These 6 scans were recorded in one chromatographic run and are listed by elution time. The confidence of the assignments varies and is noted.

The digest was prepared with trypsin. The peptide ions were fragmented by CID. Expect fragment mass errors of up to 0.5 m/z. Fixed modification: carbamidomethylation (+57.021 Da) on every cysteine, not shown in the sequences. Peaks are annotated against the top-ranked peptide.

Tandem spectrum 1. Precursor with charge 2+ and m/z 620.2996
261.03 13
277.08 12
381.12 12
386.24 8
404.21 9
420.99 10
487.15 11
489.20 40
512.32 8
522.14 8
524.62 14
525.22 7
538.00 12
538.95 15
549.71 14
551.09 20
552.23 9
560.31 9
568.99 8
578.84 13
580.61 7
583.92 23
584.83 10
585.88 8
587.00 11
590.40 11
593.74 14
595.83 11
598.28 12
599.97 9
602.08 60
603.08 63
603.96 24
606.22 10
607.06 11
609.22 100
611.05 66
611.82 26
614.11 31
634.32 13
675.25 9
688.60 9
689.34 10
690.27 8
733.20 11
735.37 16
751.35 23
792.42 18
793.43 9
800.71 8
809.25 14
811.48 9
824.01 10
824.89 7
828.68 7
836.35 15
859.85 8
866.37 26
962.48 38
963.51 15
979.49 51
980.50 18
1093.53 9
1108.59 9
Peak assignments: 404.21 y3 +EQK; 551.09 y4 +F; 751.35 y6 +SL; 866.37 y7 +D; 979.49 y8 +L; 1108.59 y9 +E; 261.03 b2 +ME; 489.20 b4 +LD; 689.34 b6 +SL; 836.35 b7 +F; 1093.53 b9 +EQ; 386.24 y3-H2O; 962.48 y8-NH3; 611.05 parent-H2O^2; 552.23 y4+i; 963.51 y8-NH3+i; 980.50 y8+i
Suggested sequence: MELDSLFEQK
Probability: 99%
Molecular formula: C54H86N12O19S
Precursor mass error: -0.5 ppm
Neutral mass: 1238.585 Da

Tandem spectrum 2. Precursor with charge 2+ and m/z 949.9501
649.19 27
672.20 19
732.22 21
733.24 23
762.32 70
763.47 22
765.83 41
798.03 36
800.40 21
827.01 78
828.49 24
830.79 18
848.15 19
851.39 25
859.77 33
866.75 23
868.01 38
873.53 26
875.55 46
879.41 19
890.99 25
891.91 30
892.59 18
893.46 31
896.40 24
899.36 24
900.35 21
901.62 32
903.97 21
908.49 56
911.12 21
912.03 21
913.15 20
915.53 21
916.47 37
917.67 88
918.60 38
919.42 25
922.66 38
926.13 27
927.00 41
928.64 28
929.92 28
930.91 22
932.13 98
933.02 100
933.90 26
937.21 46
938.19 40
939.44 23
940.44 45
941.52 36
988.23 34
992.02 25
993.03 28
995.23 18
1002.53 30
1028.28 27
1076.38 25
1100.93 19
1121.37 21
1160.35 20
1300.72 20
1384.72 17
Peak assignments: 649.19 y5; 762.32 y6 +L; 875.55 y7 +I; 988.23 y8 +L; 848.15 y14^2; 763.47 y6+i
Suggested sequence: FGFANDCVLILTDEER
Probability: 90%
Molecular formula: C83H127N21O28S
Precursor mass error: -1.2 ppm
Neutral mass: 1897.886 Da

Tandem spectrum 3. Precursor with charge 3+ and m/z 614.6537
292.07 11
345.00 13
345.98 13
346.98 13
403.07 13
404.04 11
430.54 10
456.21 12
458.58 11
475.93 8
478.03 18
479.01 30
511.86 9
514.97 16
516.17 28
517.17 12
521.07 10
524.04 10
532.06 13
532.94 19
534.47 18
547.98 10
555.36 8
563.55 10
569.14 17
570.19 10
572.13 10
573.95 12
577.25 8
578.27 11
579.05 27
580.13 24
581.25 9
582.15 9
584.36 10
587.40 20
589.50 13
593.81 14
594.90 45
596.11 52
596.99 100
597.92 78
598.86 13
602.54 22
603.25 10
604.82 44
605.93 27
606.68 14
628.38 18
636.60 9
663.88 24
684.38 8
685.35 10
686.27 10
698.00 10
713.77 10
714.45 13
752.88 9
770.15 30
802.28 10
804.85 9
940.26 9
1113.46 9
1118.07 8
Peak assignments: 516.17 y4; 587.40 y5 +A; 686.27 y6 +V; 521.07 y10^2; 577.25 y11^2 +L; 685.35 y13^2 +SE; 802.28 b7; 579.05 b11^2; 628.38 b12^2 +V; 663.88 b13^2 +A; 770.15 b15^2 +VL; 517.17 y4+i
Suggested sequence: VEDESELPSVAVAVLER
Probability: 90%
Molecular formula: C79H132N20O30
Precursor mass error: -1.4 ppm
Neutral mass: 1840.939 Da

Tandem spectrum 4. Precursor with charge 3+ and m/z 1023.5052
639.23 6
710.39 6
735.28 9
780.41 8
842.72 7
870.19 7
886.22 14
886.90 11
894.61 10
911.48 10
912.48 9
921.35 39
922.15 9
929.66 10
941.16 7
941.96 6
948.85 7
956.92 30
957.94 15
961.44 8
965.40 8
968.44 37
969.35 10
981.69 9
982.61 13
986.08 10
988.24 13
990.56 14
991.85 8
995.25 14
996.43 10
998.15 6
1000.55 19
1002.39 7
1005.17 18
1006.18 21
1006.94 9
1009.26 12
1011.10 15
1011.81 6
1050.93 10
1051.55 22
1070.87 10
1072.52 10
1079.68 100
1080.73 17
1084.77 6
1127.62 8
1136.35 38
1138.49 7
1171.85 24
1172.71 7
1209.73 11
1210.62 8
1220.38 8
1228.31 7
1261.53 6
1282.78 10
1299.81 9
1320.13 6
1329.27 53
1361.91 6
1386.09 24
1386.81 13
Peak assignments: 886.22 y15^2; 921.35 y16^2 +A; 956.92 y17^2 +A; 1000.55 y18^2 +S; 1050.93 y19^2 +T; 1079.68 y20^2 +G; 1136.35 y21^2 +I; 1171.85 y22^2 +A; 1228.31 y23^2 +I; 1329.27 y25^2 +SD; 1386.09 y26^2 +L; 911.48 b9; 968.44 b10 +G; 1261.53 y11-NH3; 1320.13 y25-H2O^2; 710.39 b7-NH3; 780.41 b8-H2O; 1209.73 b13-H2O; 969.35 b10+i
Suggested sequence: NALLSDIAIGTSAAPTFFPAHYFETNDGK
Probability: 90%
Molecular formula: C140H206N34O44
Precursor mass error: +0.3 ppm
Neutral mass: 3067.494 Da

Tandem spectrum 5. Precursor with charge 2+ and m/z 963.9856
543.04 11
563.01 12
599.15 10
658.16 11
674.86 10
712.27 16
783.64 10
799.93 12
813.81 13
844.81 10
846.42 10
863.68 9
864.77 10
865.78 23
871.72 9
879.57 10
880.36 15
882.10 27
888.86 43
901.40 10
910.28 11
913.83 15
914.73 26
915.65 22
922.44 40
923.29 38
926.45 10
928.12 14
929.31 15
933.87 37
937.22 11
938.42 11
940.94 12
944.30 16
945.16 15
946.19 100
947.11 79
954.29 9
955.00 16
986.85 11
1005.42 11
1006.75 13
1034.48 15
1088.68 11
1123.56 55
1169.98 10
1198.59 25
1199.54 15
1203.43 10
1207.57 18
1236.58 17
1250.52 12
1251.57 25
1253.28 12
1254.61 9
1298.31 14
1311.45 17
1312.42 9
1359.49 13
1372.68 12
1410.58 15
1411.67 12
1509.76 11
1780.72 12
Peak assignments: 923.29 y9; 1198.59 y11 +FQ; 1311.45 y12 +I; 1410.58 y13 +V; 1250.52 b11; 1509.76 b14 +SAT; 1780.72 b17 +EAA; 599.15 b6-NH3; 712.27 b7-NH3; 955.00 parent-H2O^2; 1199.54 y11+i; 1312.42 y12+i; 1411.67 y13+i
Suggested sequence: FNLAAVIFQDMSATEAAK
Probability: 90%
Molecular formula: C86H135N21O27S
Precursor mass error: +0.5 ppm
Neutral mass: 1925.957 Da

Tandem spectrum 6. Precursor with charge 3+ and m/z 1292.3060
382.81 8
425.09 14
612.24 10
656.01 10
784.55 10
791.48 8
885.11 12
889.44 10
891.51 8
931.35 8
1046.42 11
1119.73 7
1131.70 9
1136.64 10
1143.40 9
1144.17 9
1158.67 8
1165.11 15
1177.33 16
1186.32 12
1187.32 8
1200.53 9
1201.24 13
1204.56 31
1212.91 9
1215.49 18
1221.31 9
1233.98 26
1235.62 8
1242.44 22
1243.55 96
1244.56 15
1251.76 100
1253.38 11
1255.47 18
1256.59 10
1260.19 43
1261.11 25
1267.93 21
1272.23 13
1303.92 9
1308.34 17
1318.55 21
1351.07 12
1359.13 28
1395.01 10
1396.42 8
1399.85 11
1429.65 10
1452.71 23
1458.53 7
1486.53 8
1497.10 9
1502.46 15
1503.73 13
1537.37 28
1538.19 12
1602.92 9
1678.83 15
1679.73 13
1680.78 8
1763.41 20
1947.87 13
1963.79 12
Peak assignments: 1318.55 y12; 1143.40 y21^2; 1260.19 y23^2 +FS; 1359.13 y25^2 +PT; 1395.01 y26^2 +A; 1537.37 y29^2 +AVD; 1678.83 y32^2 +PSV; 1255.47 b14; 1503.73 b16 +TF; 1215.49 b25^2; 1429.65 y13-NH3; 1486.53 b16-NH3; 1158.67 b24^2 or b13; 1256.59 b14+i
Suggested sequence: (pyro)-QAPAPAPSVAVDAPTFSPNPESSNIQDPEVDALAVYVK
Probability: 60%
Neutral mass: 3873.896 Da